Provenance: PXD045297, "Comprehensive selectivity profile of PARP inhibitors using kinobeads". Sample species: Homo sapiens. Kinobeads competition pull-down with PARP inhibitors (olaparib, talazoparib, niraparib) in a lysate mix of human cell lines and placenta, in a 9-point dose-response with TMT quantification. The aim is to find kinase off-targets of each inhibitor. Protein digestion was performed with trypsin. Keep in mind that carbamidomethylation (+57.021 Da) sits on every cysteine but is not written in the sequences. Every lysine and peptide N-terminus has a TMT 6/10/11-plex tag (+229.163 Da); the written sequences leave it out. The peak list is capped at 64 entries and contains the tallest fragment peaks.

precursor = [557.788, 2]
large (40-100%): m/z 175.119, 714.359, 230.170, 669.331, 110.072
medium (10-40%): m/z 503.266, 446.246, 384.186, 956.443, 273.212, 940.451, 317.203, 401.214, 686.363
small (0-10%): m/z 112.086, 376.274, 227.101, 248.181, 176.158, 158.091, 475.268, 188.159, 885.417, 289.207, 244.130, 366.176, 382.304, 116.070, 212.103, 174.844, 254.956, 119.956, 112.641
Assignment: SEGPNPER, strong, 90%
Theoretical neutral mass: 1113.5617 Da; Protein match: Cholesterol side-chain cleavage enzyme, mitochondrial (CYP11A1, P05108); Position in protein: 113-120; Order not fixed by the main ion series: P4-N5, P6-E7
Fragment ions: 112.09 [imm(R-NH3)]; 158.09 [y1-NH3]; 175.12 [y1]; 212.10 [int(PN)]; 227.10 [int(PE)]; 230.17 [cleaved tag]; 289.21 [a1]; 317.20 [b1]; 366.18 [int(GPNP)]; 384.19 [y3-NH3]; 401.21 [y3]; 446.25 [b2]; 475.27 [a3]; 503.27 [b3]; 669.33 [y6]; 686.36 [a5]; 714.36 [b5]; 940.45 [b7]